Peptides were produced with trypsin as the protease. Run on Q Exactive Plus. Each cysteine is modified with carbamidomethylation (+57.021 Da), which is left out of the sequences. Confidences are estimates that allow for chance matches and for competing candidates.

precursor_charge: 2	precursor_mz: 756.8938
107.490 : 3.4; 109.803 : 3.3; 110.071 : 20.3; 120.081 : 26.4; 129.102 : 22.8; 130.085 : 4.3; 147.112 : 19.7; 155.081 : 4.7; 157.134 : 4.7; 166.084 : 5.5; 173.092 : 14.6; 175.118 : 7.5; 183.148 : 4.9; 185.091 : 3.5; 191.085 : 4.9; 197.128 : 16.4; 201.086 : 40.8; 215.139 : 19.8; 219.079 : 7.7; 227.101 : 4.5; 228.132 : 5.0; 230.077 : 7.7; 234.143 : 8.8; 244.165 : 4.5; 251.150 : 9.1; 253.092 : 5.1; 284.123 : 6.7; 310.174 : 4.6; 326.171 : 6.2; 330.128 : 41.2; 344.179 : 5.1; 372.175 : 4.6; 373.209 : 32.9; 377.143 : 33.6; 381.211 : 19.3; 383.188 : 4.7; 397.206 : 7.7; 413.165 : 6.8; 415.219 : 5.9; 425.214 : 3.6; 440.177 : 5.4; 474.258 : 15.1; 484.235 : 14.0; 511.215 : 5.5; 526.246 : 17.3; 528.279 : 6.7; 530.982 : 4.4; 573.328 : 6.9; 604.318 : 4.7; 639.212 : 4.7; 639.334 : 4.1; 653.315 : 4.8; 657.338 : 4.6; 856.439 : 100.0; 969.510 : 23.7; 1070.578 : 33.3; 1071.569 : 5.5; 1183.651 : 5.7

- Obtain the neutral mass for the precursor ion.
  1511.773 Da, found by subtracting 1.00728 from the m/z and multiplying the difference by 2.

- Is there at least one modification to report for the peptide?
  No.

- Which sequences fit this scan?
  AEEITIPADVTPEK [99%]

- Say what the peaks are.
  [(147.112, "y1"), (373.209, "y3"), (474.258, "y4"), (573.328, "y5"), (856.439, "y8"), (969.510, "y9"), (1070.578, "y10"), (1183.651, "y11"), (201.086, "b2"), (330.128, "b3"), (657.338, "b6"), (129.102, "y1-18"), (130.085, "y1-17"), (526.246, "b5-18"), (639.334, "b6-18"), (173.092, "a2"), (197.128, "int(IT-18)"), (215.139, "int(IT)"), (227.101, "int(PE)"), (284.123, "int(PAD)"), (326.171, "int(EIT-18)"), (344.179, "int(EIT)"), (372.175, "int(EEI)"), (397.206, "int(IPAD)")]

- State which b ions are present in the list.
  b2, b3 and b6.

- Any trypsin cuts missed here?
  No missed sites.

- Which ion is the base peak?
  The m/z 856.439 peak is y8, meaning the last 8 residues (PADVTPEK), charge 1+.